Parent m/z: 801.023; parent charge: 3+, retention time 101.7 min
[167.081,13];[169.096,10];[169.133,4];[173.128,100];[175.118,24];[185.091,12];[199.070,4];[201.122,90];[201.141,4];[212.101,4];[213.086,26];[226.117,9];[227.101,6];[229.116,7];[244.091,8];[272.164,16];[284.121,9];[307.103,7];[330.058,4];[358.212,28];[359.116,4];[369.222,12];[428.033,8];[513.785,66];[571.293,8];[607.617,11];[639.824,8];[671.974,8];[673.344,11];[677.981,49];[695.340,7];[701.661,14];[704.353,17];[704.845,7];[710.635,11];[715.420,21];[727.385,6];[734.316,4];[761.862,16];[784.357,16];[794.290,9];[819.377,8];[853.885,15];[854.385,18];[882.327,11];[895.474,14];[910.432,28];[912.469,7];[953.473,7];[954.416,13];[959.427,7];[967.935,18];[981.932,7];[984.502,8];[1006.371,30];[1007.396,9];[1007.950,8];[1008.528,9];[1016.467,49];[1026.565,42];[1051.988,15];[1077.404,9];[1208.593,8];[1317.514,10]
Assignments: 175.12 [y(1) +R]; 715.42 [y(6)]; 358.21 [y(6) 2+]; 1026.57 [y(9) +PVD]; 513.79 [y(9) 2+]; 571.29 [y(10) 2+ +D]; 639.82 [y(11) 2+ +H]; 704.35 [y(12) 2+ +E]; 761.86 [y(13) 2+ +D]; 819.38 [y(14) 2+ +D]; 710.64 [y(18) 3+]; 734.32 [y(19) 3+ +A]; 201.12 [b(2) +SL]; 695.34 [y(12)-H2O 2+]; 853.89 [y(15)-H3PO4 2+]; 910.43 [y(16)-H3PO4 2+]; 967.94 [y(17)-H3PO4 2+]; 1051.99 [y(19)-H3PO4 2+]; 1016.47 [b(19)-H3PO4 2+]; 173.13 [a(2)]; 169.10 [internal-AP]; 185.09 [internal-PD-CO]; 213.09 [internal-PD]; 229.12 [internal-DL]; 284.12 [internal-APD]; 854.39 [y(15)-H3PO4 2+ M+1]
Peptide: SLAPDLS[+79.9663]DDEHDPVDSISRPR [highly likely, 90%]
Mods: phosphorylation on S7
Monoisotopic mass: 2400.0595 Da
Share of listed intensity explained: 63%
Backbone bonds with an ion: 10 of 20
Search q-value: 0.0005
Precursor neutral mass: 2400.047 Da
Residues whose order the peaks leave open: S1-L2, P4-S7, P13-D15, S16-P20

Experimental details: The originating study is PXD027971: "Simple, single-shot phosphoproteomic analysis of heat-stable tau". The study's record names Macaca mulatta and Rattus norvegicus. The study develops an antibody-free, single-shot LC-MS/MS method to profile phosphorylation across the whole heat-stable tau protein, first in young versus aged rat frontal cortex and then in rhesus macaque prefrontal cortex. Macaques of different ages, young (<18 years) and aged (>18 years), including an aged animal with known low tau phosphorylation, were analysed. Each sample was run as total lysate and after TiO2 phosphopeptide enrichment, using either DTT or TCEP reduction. Cleavage enzyme: trypsin. The peptides were measured on Q Exactive.